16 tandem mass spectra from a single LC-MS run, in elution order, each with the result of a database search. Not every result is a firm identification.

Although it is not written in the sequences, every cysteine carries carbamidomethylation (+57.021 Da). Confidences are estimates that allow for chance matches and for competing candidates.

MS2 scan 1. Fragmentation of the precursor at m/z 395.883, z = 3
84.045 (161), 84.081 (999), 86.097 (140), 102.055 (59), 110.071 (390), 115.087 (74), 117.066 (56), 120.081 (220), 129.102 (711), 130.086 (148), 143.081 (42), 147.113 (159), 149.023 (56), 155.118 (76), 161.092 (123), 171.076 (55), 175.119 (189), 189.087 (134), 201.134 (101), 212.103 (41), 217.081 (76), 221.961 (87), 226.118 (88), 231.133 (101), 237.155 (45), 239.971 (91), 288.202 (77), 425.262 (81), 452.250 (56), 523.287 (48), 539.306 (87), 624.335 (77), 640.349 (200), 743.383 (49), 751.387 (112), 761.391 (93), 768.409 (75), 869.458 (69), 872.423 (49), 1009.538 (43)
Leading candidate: KAPQHTATGFK
How sure: 99%
Chemical formula: C53H84N16O15
Protein: 26S proteasome regulatory subunit RPN3 (G4LV41)
Peak identities: immonium Q-NH3 at 84.045, immonium K-NH3 at 84.081, immonium H at 110.071, immonium F at 120.081, y1-H2O at 129.102, y1-NH3 at 130.086, y1 at 147.113, y4 at 452.250, y5 at 523.287, y6 at 624.335, y7-H2O at 743.383, y7 at 761.391, y8-NH3 at 872.423
Likely interfering peptide: TSETQTNHLR [z=3] - y1 at 175.119, b2 at 189.087, y2 at 288.202, y3 at 425.262, y4 at 539.306, y5 at 640.349, y6 at 768.409, y7 at 869.458

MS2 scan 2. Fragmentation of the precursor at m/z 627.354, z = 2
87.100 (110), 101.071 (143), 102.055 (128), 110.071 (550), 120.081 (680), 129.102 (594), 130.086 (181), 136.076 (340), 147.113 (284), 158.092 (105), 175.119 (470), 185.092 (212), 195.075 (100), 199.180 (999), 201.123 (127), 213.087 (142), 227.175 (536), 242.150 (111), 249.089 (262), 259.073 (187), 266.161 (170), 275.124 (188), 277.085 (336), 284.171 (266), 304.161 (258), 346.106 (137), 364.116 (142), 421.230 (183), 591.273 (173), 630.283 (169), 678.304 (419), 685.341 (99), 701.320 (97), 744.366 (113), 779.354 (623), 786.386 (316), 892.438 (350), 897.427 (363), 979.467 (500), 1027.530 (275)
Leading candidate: LLIQHQNIM[Oxidation]K
How sure: 90%
Chemical formula: C55H96N16O15S
Protein: Cilia- and flagella-associated protein 43 (A0A3Q0KL58)
Peak identities: immonium Q at 101.071, immonium H at 110.071, y1-H2O at 129.102, y1-NH3 at 130.086, y1 at 147.113, a2 at 199.180, b2 at 227.175, y6 at 786.386, y7-NH3 at 897.427, y8 at 1027.530

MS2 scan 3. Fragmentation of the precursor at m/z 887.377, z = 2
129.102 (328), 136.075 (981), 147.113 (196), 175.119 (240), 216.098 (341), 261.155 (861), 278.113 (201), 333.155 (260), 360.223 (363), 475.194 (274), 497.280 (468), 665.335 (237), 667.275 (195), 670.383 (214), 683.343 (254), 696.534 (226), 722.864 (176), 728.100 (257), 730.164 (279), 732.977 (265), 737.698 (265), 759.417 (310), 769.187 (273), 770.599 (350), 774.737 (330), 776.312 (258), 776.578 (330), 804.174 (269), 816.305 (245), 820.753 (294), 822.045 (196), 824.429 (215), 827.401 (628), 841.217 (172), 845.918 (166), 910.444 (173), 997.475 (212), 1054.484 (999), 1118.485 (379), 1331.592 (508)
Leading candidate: GGTYGGYGSM[Oxidation]GSGEHVGGK
How sure: 90%
Chemical formula: C73H108N22O28S
Peak identities: y1-H2O at 129.102, immonium Y at 136.075, y1 at 147.113, b3 at 216.098, y3 at 261.155, int(YGG) at 278.113, y4 at 360.223, b6-H2O at 475.194, y5 at 497.280, y7-H2O at 665.335, y7 at 683.343, y9 at 827.401, y11-CH4SO at 997.475, y12-CH4SO at 1054.484, y12 at 1118.485, y15-CH4SO at 1331.592

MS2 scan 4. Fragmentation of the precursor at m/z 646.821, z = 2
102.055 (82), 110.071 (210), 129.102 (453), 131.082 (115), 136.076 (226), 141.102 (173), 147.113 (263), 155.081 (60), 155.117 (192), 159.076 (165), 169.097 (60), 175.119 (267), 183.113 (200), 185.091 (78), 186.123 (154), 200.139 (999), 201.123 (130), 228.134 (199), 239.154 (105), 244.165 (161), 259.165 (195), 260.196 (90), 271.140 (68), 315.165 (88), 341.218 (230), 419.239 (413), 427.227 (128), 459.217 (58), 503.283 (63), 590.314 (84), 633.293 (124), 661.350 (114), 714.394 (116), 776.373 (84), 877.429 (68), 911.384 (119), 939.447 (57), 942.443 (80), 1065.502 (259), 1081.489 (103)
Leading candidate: NISTTDASNEIK
How sure: 99%
Chemical formula: C52H89N15O23
Protein: P25 alpha-related (G4LUA3)
Peak identities: immonium E at 102.055, y1-H2O at 129.102, y1 at 147.113, a2 at 200.139, b2 at 228.134, y2 at 260.196, b3 at 315.165, y4 at 503.283, y5 at 590.314, y6 at 661.350, y7 at 776.373, y8 at 877.429, y10 at 1065.502

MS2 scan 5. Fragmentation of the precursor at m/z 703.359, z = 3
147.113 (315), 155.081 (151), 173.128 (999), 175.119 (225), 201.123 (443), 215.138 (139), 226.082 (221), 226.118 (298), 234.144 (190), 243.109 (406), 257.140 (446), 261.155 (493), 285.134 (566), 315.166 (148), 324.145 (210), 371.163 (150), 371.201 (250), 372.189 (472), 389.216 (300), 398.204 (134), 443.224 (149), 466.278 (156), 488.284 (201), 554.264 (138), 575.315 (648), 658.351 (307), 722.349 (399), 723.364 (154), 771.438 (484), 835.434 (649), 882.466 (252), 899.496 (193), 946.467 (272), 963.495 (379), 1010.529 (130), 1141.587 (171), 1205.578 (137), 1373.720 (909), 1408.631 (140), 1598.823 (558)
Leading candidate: HFGPAPGAPSSHTRPYTISK
How sure: 90%
Chemical formula: C95H142N28O27
Peak identities: y1 at 147.113, int(GPA) at 226.118, y2 at 234.144, a2 at 257.140, b2 at 285.134, b3-H2O at 324.145, y16^2+ at 835.434, y12 at 1373.720, y15 at 1598.823

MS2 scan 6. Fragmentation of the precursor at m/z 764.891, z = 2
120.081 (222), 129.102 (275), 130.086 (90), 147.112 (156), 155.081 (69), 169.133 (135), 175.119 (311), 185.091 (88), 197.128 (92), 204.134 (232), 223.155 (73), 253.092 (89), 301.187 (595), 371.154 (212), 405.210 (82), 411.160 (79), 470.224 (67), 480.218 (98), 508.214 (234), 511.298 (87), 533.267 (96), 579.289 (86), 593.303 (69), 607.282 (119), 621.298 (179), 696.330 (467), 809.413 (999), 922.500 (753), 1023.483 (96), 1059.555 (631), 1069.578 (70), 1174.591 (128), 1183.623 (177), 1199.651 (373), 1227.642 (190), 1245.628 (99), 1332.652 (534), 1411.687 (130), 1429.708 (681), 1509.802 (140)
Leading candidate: VPSADHIIYQTER
How sure: 99%
Chemical formula: C67H105N19O22
Protein: Malectin domain-containing protein (A0A5K4F9E9)
Peak identities: a2 at 169.133, y1 at 175.119, int(PS) at 185.091, b2 at 197.128, int(DH) at 253.092, int(PSAD) at 371.154, y3 at 405.210, int(SADH) at 411.160, b5 at 470.224, int(PSADH) at 508.214, y4 at 533.267, a6 at 579.289, b6 at 607.282, int(PSADHI) at 621.298, y5 at 696.330, y6 at 809.413, y7 at 922.500, y8 at 1059.555, y9 at 1174.591, y10 at 1245.628, y11 at 1332.652, y12-H2O at 1411.687, y12 at 1429.708
Likely interfering peptide: RGPVTPGVTGFGTPGK [z=2] - y1 at 147.112, y2 at 204.134, y3 at 301.187, b5 at 511.298, b11 at 1069.578, b13 at 1227.642

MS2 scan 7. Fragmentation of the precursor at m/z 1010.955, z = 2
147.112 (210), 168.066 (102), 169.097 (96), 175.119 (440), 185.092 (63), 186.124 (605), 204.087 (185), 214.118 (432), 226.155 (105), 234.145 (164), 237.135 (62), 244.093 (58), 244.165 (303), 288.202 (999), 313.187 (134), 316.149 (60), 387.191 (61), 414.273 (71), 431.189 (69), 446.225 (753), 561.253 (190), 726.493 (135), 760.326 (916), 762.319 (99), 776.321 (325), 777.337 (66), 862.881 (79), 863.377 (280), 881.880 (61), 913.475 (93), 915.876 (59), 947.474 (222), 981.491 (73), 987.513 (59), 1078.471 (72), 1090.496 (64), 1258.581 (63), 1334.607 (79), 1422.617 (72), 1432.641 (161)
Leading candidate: NVVDATSDENLSSQDPDSK
How sure: 90%
Chemical formula: C80H129N23O38
Protein: Translocation protein SEC62 (G4VMU1)
Peak identities: y1 at 147.112, a2 at 186.124, b2 at 214.118, y2 at 234.145, b3 at 313.187, y4 at 446.225, y5 at 561.253, y8 at 863.377, y10 at 1090.496

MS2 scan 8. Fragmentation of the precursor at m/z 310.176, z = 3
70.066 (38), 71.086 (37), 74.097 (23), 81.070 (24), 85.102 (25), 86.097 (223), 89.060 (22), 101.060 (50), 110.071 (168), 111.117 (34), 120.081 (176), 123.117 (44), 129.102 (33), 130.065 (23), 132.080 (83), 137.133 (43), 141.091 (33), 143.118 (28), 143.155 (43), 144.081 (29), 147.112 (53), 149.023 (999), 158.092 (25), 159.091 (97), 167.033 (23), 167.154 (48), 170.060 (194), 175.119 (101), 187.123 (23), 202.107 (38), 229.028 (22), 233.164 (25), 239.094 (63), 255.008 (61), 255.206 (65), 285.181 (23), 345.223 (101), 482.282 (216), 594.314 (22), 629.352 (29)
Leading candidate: WLFHGIR
How sure: 99%
Chemical formula: C46H65N13O8
Peak identities: immonium L/I at 86.097, immonium H at 110.071, immonium F at 120.081, y1-NH3 at 158.092, immonium W at 159.091, y1 at 175.119, y3 at 345.223, y4 at 482.282, y5 at 629.352

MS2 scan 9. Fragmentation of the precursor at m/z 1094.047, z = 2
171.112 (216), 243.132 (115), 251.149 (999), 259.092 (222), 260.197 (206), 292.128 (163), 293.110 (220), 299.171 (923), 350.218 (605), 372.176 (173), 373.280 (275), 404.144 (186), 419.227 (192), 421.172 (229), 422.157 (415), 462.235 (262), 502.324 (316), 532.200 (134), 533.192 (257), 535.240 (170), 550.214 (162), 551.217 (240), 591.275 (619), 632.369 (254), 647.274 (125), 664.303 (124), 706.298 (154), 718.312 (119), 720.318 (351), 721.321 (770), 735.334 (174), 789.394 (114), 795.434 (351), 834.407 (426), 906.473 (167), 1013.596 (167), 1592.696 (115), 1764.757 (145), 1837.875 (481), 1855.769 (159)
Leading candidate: LHVPSNELDKNESLSYDVK
How sure: 60%
Other contenders: another sequence or form (40%)
Peak identities: b2 at 251.149, b3 at 350.218, y16 at 1837.875

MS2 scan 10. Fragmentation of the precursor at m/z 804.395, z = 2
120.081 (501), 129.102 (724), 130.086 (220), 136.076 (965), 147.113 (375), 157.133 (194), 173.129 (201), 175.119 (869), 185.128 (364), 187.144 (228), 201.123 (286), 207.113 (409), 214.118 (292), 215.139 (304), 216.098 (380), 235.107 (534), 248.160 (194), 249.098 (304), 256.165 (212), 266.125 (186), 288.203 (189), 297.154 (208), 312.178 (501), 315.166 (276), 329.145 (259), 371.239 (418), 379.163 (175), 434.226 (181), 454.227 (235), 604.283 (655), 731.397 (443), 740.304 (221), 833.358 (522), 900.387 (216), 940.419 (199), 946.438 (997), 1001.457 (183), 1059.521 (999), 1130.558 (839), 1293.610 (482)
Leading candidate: VSQYALLNDYEHR
How sure: 99%
Chemical formula: C71H106N20O23
Protein: Putative ectonucleotide pyrophosphatase/phosphodiesterase (G4VRB5)
Peak identities: immonium Y at 136.076, int(AL-CO) at 157.133, y1 at 175.119, int(AL) at 185.128, int(YA-CO) at 207.113, int(SQ) at 216.098, int(YA) at 235.107, b3-H2O at 297.154, y2 at 312.178, b3 at 315.166, int(SQY) at 379.163, y4 at 604.283, y6 at 833.358, y7 at 946.438, y8 at 1059.521, y9 at 1130.558, y10 at 1293.610

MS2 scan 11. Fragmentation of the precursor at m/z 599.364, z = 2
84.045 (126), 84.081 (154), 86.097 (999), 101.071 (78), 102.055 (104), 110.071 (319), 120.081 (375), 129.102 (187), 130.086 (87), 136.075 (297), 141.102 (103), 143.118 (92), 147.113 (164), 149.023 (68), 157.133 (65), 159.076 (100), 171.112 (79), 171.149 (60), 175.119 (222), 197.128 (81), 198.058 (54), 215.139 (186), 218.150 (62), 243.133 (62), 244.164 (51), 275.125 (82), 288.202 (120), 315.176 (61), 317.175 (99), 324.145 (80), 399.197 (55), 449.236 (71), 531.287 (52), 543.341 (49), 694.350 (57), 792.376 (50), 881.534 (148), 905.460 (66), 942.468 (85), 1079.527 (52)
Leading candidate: ELAQQVLVVAK
How sure: 90%
Chemical formula: C54H96N14O16
Protein: RNA helicase (A0A3Q0KCI5)
Peak identities: immonium E-H2O at 84.045, immonium K-NH3 at 84.081, immonium L/I at 86.097, immonium Q at 101.071, a1 at 102.055, y1-H2O at 129.102, y1-NH3 at 130.086, y1 at 147.113, a2 at 215.139, y2 at 218.150, b2 at 243.133

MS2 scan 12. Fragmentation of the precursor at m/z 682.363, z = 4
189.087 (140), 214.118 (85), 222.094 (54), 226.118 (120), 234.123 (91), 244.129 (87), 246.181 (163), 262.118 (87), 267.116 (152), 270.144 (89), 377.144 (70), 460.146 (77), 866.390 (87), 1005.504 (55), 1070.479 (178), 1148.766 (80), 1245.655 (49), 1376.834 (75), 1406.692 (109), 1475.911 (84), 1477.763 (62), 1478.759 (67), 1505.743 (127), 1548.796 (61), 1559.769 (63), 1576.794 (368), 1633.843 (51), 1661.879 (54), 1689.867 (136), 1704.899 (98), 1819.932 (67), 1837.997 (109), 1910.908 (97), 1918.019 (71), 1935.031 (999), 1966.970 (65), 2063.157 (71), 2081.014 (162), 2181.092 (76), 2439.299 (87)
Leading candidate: TSVNFDKPSCDVNNPRPVIGVAIVK
How sure: 90%
Chemical formula: C119H196N34O37S
Peak identities: b2 at 189.087, int(VN) at 214.118, int(NF-CO) at 234.123, int(DK) at 244.129, y2 at 246.181, int(NF) at 262.118, b3-H2O at 270.144, int(NFD) at 377.144, y11 at 1148.766, y13 at 1376.834, y14 at 1475.911, y17 at 1837.997, b17-H2O at 1910.908, y18-NH3 at 1918.019, y18 at 1935.031, y19 at 2063.157, y22 at 2439.299

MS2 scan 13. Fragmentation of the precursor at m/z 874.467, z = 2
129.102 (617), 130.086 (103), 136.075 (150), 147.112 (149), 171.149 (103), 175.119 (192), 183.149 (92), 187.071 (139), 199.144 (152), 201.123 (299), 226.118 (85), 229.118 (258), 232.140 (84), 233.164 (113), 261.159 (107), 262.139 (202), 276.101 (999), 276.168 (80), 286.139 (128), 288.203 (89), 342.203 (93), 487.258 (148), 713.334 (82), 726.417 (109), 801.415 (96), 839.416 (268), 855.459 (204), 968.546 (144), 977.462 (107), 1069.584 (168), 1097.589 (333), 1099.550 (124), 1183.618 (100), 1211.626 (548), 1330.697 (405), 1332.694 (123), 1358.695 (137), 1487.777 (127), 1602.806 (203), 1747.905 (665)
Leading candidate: DIILRDELENFKDK
How sure: 99%
Chemical formula: C77H126N20O26
Protein: NADH-cytochrome b5 reductase (G4LXR9)
Peak identities: y1-H2O at 129.102, y1-NH3 at 130.086, y1 at 147.112, a2 at 201.123, b2 at 229.118, y2 at 262.139, b3 at 342.203, b6 at 726.417, b13^2+ at 801.415, b7 at 855.459, b8 at 968.546, a9 at 1069.584, b9 at 1097.589, b10 at 1211.626, a11 at 1330.697, b11 at 1358.695

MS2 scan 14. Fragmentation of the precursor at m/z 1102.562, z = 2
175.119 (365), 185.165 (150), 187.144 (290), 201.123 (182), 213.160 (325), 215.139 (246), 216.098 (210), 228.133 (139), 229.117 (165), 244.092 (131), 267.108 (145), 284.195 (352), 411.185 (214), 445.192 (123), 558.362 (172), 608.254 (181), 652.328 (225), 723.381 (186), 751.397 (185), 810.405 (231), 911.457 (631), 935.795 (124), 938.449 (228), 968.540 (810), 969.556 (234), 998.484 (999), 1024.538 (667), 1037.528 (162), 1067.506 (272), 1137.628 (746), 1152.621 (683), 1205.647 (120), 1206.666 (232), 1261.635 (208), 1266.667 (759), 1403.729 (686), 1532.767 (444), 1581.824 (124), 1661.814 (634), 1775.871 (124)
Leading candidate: TLTNLEEHEILTSSGLYQR
How sure: 99%
Chemical formula: C95H154N26O34
Peak identities: y1 at 175.119, a2 at 187.144, b2 at 215.139, int(TN) at 216.098, int(NL) at 228.133, int(EH) at 267.108, y6 at 723.381, y7 at 810.405, y8 at 911.457, b8 at 938.449, y9 at 1024.538, b9 at 1067.506, y10 at 1137.628, y11 at 1266.667, y12 at 1403.729, y13 at 1532.767, y14 at 1661.814

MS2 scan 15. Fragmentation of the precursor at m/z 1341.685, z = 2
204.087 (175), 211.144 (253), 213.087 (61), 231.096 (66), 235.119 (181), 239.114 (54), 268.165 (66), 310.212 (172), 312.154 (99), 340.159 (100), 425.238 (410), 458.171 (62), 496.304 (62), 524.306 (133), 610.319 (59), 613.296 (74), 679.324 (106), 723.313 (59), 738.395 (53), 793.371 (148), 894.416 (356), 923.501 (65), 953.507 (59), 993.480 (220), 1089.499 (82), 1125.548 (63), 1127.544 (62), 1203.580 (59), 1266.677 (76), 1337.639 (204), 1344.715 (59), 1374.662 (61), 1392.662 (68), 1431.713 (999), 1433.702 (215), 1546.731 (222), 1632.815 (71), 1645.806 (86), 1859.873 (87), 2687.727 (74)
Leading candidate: VALTEPLVDVVDPNQVVTNCCLVK
How sure: 90%
Chemical formula: C116H196N30O38S2
Protein: type I protein arginine methyltransferase (PRMT1, Q4PLC2)
Peak identities: int(PL) at 211.144, int(DP) at 213.087, int(TE) at 231.096, int(PLV) at 310.212, int(VDP) at 312.154, int(PNQ) at 340.159, int(PLVD) at 425.238, int(PLVDV) at 524.306, y5 at 679.324, y6 at 793.371, y7 at 894.416, y8 at 993.480, y10-NH3 at 1203.580, y12 at 1431.713, y13 at 1546.731, y14 at 1645.806, y16 at 1859.873

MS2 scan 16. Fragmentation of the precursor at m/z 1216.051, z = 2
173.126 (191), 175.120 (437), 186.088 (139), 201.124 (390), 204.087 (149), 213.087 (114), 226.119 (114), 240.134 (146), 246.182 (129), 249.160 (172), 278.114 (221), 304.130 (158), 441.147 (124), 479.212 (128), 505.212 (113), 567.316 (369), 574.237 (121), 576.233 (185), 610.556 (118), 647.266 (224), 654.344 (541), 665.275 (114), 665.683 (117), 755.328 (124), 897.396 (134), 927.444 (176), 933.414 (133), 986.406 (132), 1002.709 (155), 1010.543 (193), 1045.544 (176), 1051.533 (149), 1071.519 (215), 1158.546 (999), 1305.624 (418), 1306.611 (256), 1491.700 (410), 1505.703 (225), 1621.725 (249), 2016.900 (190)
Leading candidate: SDLYNAFEWFSGSCLSGTYVK
How sure: 90%
Chemical formula: C111H155N25O35S
Protein: ATP-diphosphohydrolase 1 (ATPDase1, Q7YTA4)
Peak identities: int(NA) at 186.088, int(LS) at 201.124, y2 at 246.182, int(YN) at 278.114, b4 at 479.212, y5 at 567.316, b5-NH3 at 576.233, b6-NH3 at 647.266, y6 at 654.344, y8 at 927.444, y10 at 1071.519, y11 at 1158.546, y12 at 1305.624, y13 at 1491.700

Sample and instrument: Species: Schistosoma mansoni. Adult worms perfused from mice at 45 days, fixed in RNAlater, microdissected; sonicated, RapiGest denaturation, reduction/alkylation, trypsin digestion; nano-LC-MS/MS DDA on Q Exactive HF, Orbitrap Fusion (CID/HCD) or Q Exactive (geLC). Experimental condition: material: male posterior third (back end); time: adult, 45 days after mouse infection; sex: male. Enzymatic digestion was performed using trypsin.